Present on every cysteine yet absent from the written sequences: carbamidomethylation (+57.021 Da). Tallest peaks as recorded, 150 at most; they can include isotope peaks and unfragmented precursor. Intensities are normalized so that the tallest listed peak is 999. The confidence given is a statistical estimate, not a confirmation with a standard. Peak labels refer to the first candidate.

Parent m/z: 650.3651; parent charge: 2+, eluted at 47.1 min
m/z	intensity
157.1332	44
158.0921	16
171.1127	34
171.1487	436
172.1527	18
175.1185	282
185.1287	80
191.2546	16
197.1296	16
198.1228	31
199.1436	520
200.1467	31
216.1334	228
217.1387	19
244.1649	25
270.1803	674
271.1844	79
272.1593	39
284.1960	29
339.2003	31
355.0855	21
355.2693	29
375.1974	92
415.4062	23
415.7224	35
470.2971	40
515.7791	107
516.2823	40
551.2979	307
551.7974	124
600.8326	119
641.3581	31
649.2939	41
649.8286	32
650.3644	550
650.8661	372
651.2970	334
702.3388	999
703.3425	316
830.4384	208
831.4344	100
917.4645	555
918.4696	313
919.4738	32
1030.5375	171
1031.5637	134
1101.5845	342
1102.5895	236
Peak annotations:
ion	m/z
y(1)	175.1185
y(3)	375.1974
y(6)	702.3388
y(7)	830.4384
y(7)(2+)	415.7224
y(8)	917.4645
y(9)(2+)	515.7791
y(10)	1101.5845
y(10)(2+)	551.2979
y(11)(2+)	600.8326
b(2)	199.1436
b(3)	270.1803
b(5)	470.2971
y(1)-NH3	158.0921
a(2)	171.1487
p-H2O(2+)	641.3581
p(2+)	650.3644
int(AL-CO)	157.1332
int(VA)	171.1127
int(AL)	185.1287
int(SK-H2O)	198.1228
int(SK)	216.1334
int(ALS)	272.1593
int(VAL)	284.1960
a(2) iso1	172.1527
b(2) iso1	200.1467
int(SK) iso1	217.1387
b(3) iso1	271.1844
y(9)(2+) iso1	516.2823
y(10)(2+) iso1	551.7974
p(2+) iso1	650.8661
y(6) iso1	703.3425
y(7) iso1	831.4344
y(8) iso1	918.4696
y(8) iso2	919.4738
y(10) iso1	1102.5895
Candidate sequences: {"VVALSKPTEAER": "high, 99%"}
Formula: C56H98N16O19 | Matched intensity: 90% | Cleavages seen: 8 of 11 | Protein's organism: Ruegeria pomeroyi | Precursor neutral mass: 1298.716 Da | Stretches of unproven order: P7-E9, A10-E11

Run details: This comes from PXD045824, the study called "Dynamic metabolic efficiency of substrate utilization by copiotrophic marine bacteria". The study covers Alteromonas macleodii and Ruegeria pomeroyi DSS-3. The sample: strain: DSS-3; material: cells; medium: acetate. Proteolysis: trypsin. MS instrument: Orbitrap Fusion.